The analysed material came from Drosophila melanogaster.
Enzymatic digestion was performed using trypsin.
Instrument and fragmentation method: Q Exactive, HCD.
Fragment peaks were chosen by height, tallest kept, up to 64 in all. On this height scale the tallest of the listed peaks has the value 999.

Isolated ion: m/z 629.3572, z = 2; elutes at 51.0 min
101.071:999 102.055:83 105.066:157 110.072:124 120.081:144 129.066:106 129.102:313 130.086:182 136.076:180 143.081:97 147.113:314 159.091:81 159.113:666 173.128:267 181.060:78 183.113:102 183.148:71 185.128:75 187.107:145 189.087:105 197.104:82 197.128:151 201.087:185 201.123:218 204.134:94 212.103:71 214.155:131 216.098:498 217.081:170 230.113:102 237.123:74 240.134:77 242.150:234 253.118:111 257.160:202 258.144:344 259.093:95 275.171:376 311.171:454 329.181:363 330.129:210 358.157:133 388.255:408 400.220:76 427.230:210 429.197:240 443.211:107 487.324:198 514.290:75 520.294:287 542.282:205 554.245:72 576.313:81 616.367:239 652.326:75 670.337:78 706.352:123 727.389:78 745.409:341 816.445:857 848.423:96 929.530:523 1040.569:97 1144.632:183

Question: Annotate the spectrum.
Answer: 101.071 Imm-Q | 816.445 y7 | 929.530 y8 | 216.098 int(SQ) | 311.171 b3-H2O | 388.255 y3 | 275.171 y2 | 329.181 b3 | 258.144 y2-NH3 | 745.409 y6 | 147.113 y1 | 129.102 y1-H2O | 520.294 y9-H2O++ | 173.128 a2 | 429.197 int(AEEV) | 616.367 y5 | 242.150 int(QL) | 201.123 b2 | 330.129 int(AEE) | 257.160 y2-H2O | 487.324 y4 | 201.087 int(AE) | 130.086 y1-NH3 | 214.155 int(QL-CO) | 443.211 int(LAEE) | 183.113 b2-H2O | 1040.569 y9-NH3 | 259.093 int(EE) | 102.055 Imm-E | 400.220 int(SQLA) | 185.128 int(LA)

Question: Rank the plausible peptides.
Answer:
- ISQLAEEVIQK	confident, 99%